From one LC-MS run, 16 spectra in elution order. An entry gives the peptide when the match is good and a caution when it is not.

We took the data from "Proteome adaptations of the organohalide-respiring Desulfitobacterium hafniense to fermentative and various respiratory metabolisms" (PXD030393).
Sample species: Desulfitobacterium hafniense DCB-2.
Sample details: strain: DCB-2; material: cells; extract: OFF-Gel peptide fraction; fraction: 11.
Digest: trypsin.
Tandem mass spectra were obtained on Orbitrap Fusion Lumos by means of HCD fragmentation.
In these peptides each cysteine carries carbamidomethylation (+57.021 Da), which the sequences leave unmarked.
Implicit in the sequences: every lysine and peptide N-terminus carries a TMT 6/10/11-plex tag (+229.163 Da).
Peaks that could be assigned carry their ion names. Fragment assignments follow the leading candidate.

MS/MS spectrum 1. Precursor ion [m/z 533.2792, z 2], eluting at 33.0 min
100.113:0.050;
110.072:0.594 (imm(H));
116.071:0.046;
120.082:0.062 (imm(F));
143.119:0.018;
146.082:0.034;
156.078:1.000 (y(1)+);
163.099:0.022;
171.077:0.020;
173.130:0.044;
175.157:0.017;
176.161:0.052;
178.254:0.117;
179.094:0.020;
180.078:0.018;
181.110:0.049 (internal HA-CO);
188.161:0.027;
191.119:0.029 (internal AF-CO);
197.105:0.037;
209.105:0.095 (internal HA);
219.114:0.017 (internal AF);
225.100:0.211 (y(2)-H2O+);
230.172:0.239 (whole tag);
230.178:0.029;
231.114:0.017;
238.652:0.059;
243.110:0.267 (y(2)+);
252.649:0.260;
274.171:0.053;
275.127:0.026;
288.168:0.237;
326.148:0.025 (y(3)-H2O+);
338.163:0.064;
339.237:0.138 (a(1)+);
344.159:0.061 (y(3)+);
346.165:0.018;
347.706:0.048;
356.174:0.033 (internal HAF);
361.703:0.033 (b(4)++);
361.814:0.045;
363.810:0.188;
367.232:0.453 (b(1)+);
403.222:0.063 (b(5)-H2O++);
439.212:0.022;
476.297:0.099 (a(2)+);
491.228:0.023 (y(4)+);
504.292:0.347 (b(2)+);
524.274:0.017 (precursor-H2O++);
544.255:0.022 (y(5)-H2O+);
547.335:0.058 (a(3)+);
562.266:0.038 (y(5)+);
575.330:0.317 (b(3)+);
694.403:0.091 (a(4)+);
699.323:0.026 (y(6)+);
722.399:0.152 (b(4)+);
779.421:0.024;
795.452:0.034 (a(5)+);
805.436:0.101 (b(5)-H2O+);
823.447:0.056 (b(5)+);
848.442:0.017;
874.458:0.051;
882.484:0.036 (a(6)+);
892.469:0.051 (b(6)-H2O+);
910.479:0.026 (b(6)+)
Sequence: HHAFTSH
Est. probability: 99%
Runners-up: none found

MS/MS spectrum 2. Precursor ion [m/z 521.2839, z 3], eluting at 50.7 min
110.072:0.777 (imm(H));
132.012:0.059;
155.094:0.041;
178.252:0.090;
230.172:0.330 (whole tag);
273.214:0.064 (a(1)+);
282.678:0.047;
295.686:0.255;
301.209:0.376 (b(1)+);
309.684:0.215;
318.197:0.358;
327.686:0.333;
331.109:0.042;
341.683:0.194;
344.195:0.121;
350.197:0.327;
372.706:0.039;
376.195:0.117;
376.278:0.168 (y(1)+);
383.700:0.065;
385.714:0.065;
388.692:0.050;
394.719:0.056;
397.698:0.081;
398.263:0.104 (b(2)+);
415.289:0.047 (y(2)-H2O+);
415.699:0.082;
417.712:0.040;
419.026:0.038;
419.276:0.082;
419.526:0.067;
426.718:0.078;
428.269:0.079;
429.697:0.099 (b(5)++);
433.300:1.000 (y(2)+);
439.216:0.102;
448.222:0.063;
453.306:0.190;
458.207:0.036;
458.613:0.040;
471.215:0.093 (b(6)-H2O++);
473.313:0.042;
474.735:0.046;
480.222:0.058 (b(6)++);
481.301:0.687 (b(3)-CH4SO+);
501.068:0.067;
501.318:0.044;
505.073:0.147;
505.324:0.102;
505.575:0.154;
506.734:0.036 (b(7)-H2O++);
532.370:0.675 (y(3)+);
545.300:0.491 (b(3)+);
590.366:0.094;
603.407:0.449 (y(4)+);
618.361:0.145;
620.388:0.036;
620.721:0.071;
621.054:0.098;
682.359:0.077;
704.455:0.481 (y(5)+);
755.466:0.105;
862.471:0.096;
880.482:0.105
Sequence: APM(ox)H(ox)CTAVGK
Est. probability: 30%
Runners-up: none of these (confidence 70%)

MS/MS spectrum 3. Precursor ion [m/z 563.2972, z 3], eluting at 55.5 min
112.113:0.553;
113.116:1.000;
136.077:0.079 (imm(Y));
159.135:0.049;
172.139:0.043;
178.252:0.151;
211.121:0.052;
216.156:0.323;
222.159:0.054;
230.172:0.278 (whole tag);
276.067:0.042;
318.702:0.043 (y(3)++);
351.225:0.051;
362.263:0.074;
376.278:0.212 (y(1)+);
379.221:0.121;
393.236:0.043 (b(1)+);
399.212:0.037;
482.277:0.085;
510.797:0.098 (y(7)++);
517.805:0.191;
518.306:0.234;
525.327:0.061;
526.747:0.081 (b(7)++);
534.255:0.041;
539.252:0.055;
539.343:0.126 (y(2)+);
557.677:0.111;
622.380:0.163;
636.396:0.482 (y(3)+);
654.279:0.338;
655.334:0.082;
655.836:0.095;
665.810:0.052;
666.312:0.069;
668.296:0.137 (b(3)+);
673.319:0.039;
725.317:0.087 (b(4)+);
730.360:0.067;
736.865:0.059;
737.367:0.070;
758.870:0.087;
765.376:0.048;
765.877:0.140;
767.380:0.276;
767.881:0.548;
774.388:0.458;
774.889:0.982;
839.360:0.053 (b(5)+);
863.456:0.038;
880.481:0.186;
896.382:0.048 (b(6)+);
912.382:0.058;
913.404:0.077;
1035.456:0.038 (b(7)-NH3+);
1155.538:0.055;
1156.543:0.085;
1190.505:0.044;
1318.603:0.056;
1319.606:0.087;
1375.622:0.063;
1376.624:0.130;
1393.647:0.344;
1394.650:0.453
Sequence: YCDGNGRPYK
Est. probability: 75%
Runners-up: none of these (confidence 25%)

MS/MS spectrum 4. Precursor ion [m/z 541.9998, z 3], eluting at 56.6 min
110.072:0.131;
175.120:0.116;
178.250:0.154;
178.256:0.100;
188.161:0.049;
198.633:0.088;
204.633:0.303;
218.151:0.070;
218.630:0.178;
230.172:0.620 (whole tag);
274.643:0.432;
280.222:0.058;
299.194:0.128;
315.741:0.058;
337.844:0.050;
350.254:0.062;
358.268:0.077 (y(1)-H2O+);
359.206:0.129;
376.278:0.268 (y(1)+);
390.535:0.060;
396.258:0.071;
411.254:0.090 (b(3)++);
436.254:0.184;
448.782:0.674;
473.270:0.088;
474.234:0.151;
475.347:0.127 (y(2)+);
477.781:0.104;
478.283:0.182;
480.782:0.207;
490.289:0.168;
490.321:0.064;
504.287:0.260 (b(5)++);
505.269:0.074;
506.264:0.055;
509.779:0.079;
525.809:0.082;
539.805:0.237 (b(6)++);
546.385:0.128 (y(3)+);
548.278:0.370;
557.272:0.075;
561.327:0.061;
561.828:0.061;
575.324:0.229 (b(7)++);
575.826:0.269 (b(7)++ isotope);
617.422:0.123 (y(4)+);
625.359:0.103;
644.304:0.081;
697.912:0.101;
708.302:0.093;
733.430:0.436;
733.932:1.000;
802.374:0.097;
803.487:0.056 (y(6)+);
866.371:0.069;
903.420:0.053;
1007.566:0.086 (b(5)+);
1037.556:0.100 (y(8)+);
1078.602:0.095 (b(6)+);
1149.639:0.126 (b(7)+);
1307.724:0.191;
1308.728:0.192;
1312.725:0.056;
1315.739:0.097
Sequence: KAM(diox)GEAAVK
Est. probability: 90%
Runners-up: none found

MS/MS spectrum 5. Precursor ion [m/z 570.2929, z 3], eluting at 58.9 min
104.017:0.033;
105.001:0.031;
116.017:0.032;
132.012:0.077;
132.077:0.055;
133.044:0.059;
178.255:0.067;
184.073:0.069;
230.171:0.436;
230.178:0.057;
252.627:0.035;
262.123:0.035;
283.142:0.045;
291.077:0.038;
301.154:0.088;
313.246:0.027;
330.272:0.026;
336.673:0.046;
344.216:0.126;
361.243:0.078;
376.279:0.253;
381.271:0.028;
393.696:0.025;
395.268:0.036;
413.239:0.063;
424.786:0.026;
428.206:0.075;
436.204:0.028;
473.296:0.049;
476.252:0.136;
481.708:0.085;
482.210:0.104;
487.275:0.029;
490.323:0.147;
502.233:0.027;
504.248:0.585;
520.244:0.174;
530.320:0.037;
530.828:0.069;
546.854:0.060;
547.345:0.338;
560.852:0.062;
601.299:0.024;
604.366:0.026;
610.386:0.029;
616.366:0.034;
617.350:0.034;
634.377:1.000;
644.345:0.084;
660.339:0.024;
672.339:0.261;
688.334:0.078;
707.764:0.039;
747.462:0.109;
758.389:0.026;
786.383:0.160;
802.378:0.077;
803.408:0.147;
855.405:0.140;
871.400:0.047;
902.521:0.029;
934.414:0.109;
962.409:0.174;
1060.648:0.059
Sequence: no reliable match

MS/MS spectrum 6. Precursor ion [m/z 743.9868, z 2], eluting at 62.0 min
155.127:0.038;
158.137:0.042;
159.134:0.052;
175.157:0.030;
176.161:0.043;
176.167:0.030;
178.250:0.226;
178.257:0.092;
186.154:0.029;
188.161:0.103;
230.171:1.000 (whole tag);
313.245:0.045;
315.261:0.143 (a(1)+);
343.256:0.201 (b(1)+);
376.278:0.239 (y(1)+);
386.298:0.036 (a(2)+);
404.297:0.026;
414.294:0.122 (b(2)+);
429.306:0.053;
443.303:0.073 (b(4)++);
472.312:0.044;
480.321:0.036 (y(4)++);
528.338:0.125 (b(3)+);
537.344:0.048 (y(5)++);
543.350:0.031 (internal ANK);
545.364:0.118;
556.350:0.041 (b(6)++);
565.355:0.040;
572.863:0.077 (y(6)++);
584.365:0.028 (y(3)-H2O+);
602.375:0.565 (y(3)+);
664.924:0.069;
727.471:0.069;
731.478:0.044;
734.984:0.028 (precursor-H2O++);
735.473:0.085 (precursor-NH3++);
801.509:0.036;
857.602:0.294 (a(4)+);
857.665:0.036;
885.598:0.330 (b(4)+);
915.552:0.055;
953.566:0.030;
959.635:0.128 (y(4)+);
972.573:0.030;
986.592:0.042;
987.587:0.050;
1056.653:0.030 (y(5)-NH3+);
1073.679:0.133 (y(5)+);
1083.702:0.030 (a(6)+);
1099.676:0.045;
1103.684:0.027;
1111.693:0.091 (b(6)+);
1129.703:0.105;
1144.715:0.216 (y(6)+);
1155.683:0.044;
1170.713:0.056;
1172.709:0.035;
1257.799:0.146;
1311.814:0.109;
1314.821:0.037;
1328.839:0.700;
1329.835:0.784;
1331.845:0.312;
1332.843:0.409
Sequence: LANKPQ(deam)K
Est. probability: 95%
Runners-up: none found

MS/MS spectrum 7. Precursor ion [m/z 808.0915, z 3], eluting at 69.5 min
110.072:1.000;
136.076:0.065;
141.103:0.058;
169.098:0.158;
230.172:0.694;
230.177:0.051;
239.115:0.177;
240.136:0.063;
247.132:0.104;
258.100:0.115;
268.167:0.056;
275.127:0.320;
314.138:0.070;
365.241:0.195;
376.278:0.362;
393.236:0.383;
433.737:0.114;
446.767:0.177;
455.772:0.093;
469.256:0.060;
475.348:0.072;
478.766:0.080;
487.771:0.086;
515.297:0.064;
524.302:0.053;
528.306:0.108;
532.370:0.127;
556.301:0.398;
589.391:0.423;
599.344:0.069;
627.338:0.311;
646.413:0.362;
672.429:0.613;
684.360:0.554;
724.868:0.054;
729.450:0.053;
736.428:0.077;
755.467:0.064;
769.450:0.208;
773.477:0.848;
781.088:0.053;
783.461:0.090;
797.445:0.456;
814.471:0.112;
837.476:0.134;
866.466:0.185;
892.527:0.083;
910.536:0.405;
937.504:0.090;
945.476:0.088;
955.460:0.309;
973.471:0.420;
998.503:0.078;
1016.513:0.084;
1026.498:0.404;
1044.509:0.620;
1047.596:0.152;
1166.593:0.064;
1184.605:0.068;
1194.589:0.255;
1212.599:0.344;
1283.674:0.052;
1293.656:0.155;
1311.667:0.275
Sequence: not identified

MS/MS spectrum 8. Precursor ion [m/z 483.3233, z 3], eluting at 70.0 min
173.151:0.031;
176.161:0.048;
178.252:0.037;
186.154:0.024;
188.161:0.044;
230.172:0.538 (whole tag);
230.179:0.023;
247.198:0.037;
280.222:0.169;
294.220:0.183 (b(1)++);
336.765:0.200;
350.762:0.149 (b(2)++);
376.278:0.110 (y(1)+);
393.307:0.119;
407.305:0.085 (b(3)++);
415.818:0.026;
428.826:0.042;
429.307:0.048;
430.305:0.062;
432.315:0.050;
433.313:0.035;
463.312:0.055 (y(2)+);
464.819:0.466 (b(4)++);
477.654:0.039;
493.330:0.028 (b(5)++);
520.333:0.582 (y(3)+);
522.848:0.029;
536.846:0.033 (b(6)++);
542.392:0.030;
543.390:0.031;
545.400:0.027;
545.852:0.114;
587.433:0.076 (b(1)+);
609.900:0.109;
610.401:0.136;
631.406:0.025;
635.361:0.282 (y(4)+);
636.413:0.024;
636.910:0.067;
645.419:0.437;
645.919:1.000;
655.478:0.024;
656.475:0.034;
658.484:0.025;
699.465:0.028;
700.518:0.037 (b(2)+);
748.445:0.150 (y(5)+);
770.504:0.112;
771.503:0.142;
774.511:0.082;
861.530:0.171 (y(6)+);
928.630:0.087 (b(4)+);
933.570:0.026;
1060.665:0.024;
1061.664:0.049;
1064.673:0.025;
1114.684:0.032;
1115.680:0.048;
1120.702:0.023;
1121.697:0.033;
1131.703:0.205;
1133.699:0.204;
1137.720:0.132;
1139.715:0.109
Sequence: KLLDGSK
Est. probability: 99%
Runners-up: none found

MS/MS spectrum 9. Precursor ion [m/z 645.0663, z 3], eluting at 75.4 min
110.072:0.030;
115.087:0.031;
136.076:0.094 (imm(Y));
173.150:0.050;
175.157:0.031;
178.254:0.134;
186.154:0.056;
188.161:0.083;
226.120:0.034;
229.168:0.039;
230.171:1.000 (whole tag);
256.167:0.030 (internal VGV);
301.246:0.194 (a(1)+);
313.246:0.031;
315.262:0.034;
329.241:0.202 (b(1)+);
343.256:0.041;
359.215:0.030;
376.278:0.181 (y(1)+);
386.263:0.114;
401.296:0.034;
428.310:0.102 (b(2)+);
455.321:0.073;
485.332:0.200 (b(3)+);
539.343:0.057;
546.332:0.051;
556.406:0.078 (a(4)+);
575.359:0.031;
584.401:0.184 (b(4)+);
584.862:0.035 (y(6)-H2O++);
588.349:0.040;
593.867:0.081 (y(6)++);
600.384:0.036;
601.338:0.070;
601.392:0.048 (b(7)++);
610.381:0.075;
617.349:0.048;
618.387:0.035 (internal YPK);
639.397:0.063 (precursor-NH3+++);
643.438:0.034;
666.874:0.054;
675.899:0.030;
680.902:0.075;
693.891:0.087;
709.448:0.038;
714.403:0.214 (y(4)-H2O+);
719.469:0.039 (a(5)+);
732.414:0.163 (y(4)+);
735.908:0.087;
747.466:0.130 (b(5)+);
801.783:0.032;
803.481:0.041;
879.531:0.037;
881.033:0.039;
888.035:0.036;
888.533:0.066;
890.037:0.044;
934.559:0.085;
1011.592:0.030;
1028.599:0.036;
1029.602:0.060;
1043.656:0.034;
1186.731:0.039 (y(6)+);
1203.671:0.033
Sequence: VVGVYPKP(ox)NEK
Est. probability: 70%
Runners-up: none of these (confidence 30%)

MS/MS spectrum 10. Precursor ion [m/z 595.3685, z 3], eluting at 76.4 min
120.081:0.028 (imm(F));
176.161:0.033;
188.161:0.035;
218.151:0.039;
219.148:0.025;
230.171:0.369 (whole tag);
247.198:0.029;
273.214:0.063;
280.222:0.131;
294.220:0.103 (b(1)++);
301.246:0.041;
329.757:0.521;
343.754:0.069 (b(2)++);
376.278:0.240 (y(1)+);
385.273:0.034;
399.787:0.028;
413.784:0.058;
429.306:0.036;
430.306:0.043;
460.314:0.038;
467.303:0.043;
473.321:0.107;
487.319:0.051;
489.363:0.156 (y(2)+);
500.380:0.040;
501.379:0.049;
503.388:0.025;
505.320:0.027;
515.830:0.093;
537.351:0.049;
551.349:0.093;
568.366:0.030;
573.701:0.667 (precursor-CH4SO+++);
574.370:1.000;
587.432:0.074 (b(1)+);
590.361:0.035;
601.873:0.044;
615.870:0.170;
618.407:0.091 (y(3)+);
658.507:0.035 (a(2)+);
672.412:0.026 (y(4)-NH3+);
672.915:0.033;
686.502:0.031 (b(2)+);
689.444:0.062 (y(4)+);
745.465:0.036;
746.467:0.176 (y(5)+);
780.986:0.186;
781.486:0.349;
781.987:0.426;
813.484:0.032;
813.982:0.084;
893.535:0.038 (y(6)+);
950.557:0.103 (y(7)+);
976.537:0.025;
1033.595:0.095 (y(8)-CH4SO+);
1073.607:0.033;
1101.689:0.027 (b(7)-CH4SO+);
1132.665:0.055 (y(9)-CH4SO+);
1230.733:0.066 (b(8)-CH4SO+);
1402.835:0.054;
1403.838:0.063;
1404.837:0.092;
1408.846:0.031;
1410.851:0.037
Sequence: KVM(ox)GFGAEIK isolated at M+1
Est. probability: 99%
Runners-up: none found

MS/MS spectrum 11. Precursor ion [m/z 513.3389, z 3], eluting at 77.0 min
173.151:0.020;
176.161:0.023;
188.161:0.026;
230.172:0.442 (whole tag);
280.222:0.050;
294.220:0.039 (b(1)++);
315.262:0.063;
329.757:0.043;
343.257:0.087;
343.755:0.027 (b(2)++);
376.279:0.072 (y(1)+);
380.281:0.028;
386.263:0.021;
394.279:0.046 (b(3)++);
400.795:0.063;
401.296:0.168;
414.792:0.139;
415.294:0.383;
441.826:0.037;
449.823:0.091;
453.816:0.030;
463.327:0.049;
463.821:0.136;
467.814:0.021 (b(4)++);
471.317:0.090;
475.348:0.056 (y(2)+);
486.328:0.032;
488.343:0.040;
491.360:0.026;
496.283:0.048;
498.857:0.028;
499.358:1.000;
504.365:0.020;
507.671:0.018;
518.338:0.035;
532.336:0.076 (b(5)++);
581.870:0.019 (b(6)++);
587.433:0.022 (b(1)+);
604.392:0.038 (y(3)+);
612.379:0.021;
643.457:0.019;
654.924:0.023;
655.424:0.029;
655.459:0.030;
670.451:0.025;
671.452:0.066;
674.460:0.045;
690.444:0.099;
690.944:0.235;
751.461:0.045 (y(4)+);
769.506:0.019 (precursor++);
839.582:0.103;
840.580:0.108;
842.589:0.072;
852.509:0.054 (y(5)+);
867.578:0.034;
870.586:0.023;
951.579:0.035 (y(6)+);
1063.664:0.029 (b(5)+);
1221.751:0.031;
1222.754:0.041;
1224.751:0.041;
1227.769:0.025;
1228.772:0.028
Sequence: KVTFEVK
Est. probability: 90%
Runners-up: none found

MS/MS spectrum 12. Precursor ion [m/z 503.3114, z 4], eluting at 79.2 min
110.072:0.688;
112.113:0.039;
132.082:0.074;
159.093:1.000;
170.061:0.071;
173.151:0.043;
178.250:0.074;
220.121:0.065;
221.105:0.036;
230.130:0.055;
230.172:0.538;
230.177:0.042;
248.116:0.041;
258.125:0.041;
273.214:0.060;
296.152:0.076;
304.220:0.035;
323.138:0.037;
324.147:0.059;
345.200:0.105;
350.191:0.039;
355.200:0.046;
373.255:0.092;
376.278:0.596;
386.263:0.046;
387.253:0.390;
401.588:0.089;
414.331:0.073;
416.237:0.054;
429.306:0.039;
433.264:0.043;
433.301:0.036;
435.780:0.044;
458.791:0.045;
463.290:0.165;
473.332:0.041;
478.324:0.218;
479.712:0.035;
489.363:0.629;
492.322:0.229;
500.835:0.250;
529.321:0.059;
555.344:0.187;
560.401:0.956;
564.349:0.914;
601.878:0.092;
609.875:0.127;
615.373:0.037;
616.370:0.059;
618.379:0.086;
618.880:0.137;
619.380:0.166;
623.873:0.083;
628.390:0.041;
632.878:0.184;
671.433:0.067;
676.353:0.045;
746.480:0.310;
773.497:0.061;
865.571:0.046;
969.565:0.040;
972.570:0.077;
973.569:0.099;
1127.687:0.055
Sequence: no peptide assigned

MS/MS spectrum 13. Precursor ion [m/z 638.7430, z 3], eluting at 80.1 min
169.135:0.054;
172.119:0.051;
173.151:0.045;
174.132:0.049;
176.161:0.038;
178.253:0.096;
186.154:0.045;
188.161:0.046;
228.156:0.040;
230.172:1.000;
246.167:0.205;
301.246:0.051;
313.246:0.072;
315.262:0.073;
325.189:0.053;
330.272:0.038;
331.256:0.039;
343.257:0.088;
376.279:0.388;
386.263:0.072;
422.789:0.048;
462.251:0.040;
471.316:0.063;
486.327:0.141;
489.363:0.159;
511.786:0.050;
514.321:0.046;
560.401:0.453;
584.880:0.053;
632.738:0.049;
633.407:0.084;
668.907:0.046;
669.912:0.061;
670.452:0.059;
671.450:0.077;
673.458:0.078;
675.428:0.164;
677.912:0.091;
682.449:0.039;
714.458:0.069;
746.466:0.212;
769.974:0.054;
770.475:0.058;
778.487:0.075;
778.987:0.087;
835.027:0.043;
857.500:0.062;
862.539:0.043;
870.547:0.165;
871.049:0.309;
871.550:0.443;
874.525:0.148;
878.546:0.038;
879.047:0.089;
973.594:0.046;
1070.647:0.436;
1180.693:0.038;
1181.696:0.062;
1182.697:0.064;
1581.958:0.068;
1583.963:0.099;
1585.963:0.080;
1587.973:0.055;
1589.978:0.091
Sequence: no confident match

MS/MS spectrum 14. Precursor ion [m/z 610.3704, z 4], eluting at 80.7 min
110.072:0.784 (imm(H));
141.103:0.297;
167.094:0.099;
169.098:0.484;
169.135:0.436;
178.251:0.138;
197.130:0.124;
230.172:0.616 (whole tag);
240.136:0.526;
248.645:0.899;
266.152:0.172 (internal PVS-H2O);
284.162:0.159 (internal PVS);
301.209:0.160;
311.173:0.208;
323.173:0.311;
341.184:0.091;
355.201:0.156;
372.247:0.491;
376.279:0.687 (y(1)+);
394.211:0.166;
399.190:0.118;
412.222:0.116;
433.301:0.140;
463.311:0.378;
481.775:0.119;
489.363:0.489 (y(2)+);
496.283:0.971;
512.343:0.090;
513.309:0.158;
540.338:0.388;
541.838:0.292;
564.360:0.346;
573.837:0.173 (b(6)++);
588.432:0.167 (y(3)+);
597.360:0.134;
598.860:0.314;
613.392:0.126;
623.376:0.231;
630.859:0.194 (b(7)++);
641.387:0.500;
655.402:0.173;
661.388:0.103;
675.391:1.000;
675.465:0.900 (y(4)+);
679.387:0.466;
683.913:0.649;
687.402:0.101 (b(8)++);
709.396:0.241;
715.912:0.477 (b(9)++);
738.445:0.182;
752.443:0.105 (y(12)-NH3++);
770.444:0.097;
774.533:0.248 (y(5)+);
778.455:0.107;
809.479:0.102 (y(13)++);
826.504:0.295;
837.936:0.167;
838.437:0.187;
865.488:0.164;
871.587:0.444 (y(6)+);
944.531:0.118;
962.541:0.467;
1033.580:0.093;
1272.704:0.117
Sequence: SM(ox)KPLDNLGHPVSVIK
Est. probability: 90%
Runners-up: SMKP(ox)LDNLGHPVSVIK (confidence 5%)
Too few site-determining ions to place the modification firmly.

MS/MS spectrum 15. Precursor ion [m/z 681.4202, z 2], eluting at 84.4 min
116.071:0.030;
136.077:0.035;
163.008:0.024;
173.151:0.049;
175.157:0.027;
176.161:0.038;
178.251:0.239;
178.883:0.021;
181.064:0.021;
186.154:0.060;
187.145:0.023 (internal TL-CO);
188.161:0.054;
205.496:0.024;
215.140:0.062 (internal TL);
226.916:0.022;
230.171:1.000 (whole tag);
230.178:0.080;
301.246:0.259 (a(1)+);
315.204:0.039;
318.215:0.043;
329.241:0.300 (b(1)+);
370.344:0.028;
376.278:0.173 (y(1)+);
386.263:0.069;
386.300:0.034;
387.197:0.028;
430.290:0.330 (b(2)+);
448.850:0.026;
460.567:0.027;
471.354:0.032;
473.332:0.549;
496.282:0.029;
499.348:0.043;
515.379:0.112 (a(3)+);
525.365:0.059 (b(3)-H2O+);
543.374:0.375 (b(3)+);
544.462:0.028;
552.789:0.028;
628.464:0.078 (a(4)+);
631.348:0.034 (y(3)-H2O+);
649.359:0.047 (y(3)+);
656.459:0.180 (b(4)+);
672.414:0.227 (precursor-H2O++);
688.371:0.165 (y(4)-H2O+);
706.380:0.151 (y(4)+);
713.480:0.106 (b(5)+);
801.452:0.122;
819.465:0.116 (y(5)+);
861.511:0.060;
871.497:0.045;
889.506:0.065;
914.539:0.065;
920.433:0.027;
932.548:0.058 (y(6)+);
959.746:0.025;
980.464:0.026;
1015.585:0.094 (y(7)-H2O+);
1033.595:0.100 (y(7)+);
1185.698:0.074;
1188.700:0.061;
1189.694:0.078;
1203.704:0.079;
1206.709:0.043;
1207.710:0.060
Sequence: VTLIGCP(ox)K
Est. probability: 65%
Runners-up: none of these (confidence 35%)

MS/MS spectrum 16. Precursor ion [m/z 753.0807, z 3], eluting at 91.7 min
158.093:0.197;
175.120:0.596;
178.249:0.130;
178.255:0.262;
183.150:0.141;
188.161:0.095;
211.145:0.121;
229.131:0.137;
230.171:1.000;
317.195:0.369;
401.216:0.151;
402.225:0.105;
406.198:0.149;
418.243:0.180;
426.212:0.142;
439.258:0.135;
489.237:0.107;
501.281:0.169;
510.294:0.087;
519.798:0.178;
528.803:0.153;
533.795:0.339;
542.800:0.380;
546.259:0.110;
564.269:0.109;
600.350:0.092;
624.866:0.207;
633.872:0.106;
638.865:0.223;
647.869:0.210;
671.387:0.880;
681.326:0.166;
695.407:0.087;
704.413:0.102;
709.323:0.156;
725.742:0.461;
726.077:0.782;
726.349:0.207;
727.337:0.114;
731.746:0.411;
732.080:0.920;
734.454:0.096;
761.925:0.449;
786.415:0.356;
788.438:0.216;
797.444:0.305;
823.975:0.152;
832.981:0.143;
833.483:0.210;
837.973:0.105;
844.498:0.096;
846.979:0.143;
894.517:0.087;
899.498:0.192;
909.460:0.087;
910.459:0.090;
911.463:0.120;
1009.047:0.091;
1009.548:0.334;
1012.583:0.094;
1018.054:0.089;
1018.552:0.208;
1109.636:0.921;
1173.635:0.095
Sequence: no peptide assigned